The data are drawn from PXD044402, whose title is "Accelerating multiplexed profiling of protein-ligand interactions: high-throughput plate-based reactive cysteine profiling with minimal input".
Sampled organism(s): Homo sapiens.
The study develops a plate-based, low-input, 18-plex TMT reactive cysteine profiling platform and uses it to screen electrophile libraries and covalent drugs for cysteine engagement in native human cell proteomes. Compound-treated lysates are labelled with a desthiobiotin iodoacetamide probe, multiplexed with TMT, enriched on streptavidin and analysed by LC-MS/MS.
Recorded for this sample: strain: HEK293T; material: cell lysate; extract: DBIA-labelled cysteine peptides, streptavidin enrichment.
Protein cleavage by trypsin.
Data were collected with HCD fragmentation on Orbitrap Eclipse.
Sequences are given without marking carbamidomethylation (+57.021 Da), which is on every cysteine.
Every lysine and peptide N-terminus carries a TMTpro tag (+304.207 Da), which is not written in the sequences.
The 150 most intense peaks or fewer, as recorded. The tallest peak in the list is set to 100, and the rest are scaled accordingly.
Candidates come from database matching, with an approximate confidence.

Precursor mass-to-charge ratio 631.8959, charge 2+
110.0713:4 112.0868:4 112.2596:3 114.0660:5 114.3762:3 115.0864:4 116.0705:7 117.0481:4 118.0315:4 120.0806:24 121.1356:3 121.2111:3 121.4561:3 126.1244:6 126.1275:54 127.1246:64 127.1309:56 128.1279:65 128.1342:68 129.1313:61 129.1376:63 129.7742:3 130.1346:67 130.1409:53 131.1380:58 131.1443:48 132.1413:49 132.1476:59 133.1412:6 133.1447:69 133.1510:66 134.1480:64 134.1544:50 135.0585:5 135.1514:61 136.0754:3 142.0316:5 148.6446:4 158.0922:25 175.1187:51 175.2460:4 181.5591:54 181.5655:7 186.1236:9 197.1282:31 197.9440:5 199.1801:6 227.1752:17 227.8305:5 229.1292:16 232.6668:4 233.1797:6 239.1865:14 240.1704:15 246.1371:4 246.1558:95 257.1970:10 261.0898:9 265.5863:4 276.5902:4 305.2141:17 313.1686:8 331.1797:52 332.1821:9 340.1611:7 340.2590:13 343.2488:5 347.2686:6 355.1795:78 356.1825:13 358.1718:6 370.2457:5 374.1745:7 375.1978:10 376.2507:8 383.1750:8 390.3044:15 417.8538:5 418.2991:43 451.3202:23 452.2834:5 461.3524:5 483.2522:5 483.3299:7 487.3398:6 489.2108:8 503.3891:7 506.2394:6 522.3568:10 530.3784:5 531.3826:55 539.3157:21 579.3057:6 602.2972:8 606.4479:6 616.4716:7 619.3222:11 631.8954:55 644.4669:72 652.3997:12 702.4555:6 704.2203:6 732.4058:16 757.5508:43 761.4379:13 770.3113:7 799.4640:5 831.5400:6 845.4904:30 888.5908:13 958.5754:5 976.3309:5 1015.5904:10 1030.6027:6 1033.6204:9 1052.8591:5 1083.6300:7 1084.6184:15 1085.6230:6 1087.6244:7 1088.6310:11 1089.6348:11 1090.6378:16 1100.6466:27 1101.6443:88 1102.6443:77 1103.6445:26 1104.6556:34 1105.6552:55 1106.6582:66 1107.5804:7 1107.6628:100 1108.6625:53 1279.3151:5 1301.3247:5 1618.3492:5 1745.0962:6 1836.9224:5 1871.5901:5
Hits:
#1 LLILMEAR (confidence 0.99)
Mods: only the fixed ones; Formula: C51[13C]7H104N12[15N]2O14S; Calculated mass: 1261.7753 Da; Error: +1.6 ppm; Backbone bonds with an ion: 7 of 7; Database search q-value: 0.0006; Protein's organism: Homo sapiens; Measured neutral mass: 1261.777 Da; Residues whose order the peaks leave open: none
What each peak is: imm(R-NH3) at 112.0868, tag reporter at 126.1244, tag reporter at 126.1275, tag reporter at 127.1246, tag reporter at 127.1309, tag reporter at 128.1279, tag reporter at 128.1342, tag reporter at 129.1313, tag reporter at 129.1376, tag reporter at 130.1346, tag reporter at 130.1409, tag reporter at 131.1380, tag reporter at 131.1443, tag reporter at 132.1413, tag reporter at 132.1476, tag reporter at 133.1412, tag reporter at 133.1447, tag reporter at 133.1510, tag reporter at 134.1480, tag reporter at 134.1544, tag reporter at 135.1514, y1-NH3 at 158.0922, y1 at 175.1187, y2-NH3 at 229.1292, y2 at 246.1558, intact tag at 305.2141, LIL internal at 340.2590, y3-NH3 at 358.1718, LME internal at 374.1745, y3 at 375.1978, a1 at 390.3044, b1 at 418.2991, y4-NH3 at 489.2108, a2 at 503.3891, y4 at 506.2394, b2 at 531.3826, y5-NH3 at 602.2972, a3 at 616.4716, y5 at 619.3222, precursor^2+ at 631.8954, b3 at 644.4669, y6 at 732.4058, b4 at 757.5508, y7 at 845.4904, b5 at 888.5908